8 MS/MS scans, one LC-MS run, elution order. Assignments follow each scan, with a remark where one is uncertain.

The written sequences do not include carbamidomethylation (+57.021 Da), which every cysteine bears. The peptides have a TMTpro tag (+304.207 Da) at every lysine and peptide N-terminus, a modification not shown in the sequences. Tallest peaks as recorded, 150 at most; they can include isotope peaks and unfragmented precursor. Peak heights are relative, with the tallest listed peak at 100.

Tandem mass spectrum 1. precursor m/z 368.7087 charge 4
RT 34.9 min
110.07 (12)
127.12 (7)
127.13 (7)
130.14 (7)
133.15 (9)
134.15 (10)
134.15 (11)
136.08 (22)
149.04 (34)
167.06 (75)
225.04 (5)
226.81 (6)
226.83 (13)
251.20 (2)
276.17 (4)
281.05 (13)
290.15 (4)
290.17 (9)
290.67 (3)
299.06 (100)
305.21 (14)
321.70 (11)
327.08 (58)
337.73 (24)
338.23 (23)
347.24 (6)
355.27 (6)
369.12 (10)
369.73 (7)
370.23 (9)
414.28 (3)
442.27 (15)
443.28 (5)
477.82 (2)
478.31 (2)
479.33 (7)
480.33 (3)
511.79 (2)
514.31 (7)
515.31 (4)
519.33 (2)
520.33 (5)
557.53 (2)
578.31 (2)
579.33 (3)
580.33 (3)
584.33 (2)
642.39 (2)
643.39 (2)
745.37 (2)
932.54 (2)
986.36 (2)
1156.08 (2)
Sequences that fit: none found

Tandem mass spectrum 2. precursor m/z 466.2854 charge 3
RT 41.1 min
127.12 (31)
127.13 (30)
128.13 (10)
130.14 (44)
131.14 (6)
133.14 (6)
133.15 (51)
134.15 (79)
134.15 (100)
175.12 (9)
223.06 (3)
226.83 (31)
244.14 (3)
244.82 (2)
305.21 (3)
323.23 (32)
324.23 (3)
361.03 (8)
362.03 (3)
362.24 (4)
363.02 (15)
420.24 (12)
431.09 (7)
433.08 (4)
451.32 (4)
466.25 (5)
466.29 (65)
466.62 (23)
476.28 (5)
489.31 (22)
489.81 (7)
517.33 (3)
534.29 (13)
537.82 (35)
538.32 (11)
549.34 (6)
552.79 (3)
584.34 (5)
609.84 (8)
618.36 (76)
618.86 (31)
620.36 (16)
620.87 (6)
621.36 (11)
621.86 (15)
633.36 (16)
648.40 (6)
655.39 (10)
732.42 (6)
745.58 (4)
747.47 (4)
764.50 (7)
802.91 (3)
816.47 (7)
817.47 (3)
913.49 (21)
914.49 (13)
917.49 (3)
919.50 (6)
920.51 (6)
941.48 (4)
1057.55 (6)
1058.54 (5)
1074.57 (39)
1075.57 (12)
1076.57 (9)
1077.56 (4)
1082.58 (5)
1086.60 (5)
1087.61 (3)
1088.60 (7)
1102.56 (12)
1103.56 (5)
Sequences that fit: none found

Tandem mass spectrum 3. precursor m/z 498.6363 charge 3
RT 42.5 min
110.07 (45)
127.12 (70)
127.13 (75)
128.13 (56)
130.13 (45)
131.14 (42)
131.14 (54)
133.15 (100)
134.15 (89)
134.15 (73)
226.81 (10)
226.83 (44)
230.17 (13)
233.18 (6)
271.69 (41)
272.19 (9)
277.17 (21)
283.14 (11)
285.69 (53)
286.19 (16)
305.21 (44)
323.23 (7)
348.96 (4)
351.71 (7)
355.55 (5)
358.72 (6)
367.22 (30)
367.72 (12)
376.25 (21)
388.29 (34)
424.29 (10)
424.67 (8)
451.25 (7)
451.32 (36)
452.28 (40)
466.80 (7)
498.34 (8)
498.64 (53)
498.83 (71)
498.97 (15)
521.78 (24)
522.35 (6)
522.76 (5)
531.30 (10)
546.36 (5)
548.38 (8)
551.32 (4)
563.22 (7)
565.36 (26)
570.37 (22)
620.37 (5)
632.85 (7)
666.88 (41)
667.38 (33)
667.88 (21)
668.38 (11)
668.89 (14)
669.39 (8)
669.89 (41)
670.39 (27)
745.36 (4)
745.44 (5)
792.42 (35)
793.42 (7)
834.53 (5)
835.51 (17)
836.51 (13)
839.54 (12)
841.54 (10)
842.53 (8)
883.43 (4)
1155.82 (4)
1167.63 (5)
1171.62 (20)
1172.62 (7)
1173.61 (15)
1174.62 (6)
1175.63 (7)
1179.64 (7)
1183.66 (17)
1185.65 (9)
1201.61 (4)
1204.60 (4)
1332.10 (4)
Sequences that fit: unidentified

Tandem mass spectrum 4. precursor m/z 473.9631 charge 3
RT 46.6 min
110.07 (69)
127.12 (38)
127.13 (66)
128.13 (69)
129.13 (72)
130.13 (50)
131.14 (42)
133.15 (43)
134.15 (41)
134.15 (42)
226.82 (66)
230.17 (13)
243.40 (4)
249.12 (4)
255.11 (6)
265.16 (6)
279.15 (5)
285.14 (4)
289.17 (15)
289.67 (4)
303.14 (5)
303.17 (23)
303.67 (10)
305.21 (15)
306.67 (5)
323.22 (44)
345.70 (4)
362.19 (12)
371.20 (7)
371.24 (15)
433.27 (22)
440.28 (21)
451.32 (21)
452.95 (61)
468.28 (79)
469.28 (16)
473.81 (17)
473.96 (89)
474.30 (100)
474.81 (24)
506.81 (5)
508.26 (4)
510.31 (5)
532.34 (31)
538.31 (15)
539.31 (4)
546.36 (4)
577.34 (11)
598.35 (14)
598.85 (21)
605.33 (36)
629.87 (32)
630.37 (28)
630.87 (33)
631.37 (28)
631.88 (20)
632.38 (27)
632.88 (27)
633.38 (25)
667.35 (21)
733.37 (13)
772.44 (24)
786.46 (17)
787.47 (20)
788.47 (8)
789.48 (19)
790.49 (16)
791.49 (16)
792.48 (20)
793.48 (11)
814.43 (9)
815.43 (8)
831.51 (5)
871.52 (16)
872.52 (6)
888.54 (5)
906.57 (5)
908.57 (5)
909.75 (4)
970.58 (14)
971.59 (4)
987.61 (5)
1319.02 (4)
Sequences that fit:
* QVVVYRPVR (85%)
* anything else (15%)
Modified residues: only the fixed ones
Molecular formula: C59[13C]7H111N17[15N]2O15
Theoretical neutral mass: 1418.8683 Da
Mass error: -0.6 ppm
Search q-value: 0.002
Protein: Chemotaxis protein (mcp, Q6MIG6)
Annotation: 127.12: tag reporter, 127.13: tag reporter, 128.13: tag reporter, 129.13: tag reporter, 130.13: tag reporter, 131.14: tag reporter, 133.15: tag reporter, 134.15: tag reporter, 134.15: tag reporter, 305.21: whole tag, 345.70: y5 2+, 371.24: y3, 433.27: b1, 473.96: parent 3+, 510.31: y4-NH3, 532.34: b2, 772.44: y6-NH3, 871.52: y7-NH3, 872.52: y7-NH3 M+1, 888.54: y7, 970.58: y8-NH3, 971.59: y8-NH3 M+1, 987.61: y8

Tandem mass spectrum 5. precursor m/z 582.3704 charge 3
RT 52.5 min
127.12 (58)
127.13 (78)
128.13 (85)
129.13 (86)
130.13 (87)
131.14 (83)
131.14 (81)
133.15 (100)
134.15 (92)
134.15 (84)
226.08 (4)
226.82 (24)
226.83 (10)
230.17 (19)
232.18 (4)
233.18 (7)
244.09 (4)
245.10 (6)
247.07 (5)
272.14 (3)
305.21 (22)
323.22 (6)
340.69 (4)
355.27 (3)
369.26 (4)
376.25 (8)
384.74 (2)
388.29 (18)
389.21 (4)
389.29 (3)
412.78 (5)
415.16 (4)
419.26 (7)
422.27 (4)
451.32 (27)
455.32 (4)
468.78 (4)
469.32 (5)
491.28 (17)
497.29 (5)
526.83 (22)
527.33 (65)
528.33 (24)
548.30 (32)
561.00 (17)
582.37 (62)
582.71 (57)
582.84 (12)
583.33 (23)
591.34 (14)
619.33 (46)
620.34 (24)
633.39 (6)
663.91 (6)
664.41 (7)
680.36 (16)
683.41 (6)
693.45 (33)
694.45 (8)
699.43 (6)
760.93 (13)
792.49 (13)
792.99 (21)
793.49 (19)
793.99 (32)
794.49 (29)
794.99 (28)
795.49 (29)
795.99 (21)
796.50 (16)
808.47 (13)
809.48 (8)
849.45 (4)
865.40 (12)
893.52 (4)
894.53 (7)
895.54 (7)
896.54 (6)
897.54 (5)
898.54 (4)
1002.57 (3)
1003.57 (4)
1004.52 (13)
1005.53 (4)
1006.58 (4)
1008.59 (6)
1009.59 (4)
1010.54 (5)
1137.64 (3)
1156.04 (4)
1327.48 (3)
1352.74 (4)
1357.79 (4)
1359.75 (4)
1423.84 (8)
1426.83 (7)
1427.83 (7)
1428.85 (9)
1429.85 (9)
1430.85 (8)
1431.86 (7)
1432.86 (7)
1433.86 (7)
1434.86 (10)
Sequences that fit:
* KISDIEK (20%)
* KLSDIEK (20%)
* anything else (60%)
Annotation under the best match: 127.12: tag reporter, 127.13: tag reporter, 128.13: tag reporter, 129.13: tag reporter, 130.13: tag reporter, 131.14: tag reporter, 131.14: tag reporter, 133.15: tag reporter, 134.15: tag reporter, 134.15: tag reporter, 305.21: whole tag, 369.26: b1 2+, 451.32: y1, 469.32: b3 2+, 526.83: b4 2+, 582.37: parent 3+, 582.71: parent 3+ M+1, 693.45: y3, 694.45: y3 M+1, 808.47: y4, 809.48: y4 M+1, 1008.59: y6, 1009.59: y6 M+1

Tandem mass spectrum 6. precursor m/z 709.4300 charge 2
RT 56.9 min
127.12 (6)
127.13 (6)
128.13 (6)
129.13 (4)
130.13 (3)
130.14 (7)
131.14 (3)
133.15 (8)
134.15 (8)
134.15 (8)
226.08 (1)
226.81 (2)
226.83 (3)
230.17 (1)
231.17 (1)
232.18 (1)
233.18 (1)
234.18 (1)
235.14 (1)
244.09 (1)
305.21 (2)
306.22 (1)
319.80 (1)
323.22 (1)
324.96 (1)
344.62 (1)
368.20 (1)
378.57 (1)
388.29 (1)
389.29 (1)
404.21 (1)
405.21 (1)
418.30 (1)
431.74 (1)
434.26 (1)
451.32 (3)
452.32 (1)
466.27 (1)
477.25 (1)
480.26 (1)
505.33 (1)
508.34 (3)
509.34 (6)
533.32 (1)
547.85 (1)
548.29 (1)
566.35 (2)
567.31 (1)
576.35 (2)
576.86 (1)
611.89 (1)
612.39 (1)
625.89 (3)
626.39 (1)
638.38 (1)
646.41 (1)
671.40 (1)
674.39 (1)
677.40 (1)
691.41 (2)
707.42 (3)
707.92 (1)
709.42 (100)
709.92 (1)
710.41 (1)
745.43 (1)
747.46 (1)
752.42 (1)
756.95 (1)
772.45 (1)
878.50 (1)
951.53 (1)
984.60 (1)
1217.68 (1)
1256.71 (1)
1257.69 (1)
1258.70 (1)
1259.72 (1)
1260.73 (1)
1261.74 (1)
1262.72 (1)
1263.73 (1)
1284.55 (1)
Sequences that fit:
* EVITGYK (55%)
* anything else (45%)
Annotation: 127.12: tag reporter, 127.13: tag reporter, 128.13: tag reporter, 129.13: tag reporter, 130.13: tag reporter, 130.14: tag reporter, 131.14: tag reporter, 133.15: tag reporter, 134.15: tag reporter, 134.15: tag reporter, 305.21: whole tag, 306.22: whole tag M+1, 434.26: b1, 451.32: y1, 452.32: y1 M+1, 505.33: a2, 533.32: b2, 646.41: b3, 671.40: y3, 747.46: b4, 772.45: y4, 984.60: y6

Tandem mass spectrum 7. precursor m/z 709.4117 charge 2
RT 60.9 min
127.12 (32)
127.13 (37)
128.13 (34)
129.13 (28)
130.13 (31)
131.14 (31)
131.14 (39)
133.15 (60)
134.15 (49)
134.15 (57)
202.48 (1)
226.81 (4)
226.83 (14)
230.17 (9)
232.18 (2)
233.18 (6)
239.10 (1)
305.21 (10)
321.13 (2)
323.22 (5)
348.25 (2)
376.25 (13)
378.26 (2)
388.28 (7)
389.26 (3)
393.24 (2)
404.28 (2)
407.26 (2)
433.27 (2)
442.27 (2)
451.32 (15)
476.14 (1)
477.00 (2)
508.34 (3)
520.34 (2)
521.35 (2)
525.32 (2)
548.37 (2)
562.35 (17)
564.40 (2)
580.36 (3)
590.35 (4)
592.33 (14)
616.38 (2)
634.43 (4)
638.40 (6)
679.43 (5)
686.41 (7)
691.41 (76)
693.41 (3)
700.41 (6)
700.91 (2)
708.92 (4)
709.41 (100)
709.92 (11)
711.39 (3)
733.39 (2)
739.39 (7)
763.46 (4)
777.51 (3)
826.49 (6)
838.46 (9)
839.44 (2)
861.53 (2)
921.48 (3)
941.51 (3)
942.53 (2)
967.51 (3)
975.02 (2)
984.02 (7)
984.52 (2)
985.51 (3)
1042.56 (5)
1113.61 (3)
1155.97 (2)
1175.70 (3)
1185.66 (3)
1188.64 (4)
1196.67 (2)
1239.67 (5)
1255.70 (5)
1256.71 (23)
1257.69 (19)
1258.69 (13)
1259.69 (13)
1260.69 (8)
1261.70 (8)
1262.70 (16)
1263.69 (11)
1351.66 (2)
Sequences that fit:
* ATDDFIK (50%)
* ATDFDIK (15%)
* anything else (35%)
Annotation under the best match: 127.12: tag reporter, 127.13: tag reporter, 128.13: tag reporter, 129.13: tag reporter, 130.13: tag reporter, 131.14: tag reporter, 131.14: tag reporter, 133.15: tag reporter, 134.15: tag reporter, 134.15: tag reporter, 305.21: whole tag, 348.25: a1, 376.25: b1, 451.32: y1, 564.40: y2, 592.33: b3, 700.41: parent-H2O 2+, 700.91: parent-H2O 2+ M+1, 709.41: parent 2+, 709.92: parent 2+ M+1, 826.49: y4, 941.51: y5, 967.51: b6, 1042.56: y6

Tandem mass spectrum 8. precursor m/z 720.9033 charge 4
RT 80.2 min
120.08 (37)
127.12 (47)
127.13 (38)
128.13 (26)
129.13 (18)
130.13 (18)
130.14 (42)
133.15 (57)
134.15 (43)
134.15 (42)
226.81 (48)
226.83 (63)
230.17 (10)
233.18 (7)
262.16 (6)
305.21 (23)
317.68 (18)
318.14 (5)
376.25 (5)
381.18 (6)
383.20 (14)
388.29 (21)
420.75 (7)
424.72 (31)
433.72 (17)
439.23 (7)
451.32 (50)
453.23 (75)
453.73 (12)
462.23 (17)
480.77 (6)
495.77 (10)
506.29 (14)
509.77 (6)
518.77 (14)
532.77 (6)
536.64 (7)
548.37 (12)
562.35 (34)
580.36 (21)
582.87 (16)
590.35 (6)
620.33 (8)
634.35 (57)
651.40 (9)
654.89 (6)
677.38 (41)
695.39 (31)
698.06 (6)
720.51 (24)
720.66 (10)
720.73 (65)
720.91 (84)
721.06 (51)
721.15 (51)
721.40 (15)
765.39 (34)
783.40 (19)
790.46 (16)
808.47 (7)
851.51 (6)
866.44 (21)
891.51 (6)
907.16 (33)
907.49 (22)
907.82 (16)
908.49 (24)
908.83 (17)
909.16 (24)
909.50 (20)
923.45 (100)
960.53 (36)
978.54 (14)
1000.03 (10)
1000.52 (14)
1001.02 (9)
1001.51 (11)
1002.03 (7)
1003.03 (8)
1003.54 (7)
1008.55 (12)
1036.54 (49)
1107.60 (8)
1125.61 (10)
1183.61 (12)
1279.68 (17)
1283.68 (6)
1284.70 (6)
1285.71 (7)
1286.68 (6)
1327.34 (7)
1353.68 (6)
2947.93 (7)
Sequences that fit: none found

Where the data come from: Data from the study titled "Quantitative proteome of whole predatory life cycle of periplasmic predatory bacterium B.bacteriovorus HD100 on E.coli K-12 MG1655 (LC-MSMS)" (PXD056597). Organism: Bdellovibrio bacteriovorus HD100. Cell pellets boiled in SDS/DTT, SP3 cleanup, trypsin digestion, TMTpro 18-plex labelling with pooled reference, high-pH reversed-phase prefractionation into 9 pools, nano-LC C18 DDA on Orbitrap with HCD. Enzyme used for proteolysis: trypsin. Instrument = Orbitrap Fusion Lumos.